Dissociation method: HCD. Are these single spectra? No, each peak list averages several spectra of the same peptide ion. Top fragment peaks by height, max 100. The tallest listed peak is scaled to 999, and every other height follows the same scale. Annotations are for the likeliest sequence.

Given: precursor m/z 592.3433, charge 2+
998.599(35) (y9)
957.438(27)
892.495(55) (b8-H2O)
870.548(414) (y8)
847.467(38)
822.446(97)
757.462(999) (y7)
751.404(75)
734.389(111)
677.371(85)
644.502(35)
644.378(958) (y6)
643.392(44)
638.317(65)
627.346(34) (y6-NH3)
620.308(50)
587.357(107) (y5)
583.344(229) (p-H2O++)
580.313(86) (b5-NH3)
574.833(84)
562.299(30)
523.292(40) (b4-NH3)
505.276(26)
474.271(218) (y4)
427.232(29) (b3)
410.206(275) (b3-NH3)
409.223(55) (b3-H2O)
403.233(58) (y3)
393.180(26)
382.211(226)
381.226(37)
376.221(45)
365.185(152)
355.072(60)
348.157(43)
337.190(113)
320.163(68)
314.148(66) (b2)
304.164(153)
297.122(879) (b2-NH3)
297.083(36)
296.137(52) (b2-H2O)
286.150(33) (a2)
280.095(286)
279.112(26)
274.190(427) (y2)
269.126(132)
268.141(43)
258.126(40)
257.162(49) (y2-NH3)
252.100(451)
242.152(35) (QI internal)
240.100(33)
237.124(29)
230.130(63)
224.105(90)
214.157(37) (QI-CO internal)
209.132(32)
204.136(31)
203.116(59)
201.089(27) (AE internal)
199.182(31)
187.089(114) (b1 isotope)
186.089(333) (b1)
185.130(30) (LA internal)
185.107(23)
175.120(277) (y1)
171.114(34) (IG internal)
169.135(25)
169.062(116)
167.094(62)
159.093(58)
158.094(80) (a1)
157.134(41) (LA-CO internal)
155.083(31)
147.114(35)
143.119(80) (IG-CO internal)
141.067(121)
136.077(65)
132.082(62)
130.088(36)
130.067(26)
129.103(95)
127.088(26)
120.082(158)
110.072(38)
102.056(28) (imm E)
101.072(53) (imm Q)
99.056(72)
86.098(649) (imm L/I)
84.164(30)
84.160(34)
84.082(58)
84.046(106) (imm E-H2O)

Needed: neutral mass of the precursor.
From (m/z − 1.00728) × 2 we get 1182.672 Da.

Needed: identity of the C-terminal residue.
Arginine, i.e. R.

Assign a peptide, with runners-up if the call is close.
{"[+57.0215]-QQIIGLAEVR": "near certain, 99%"}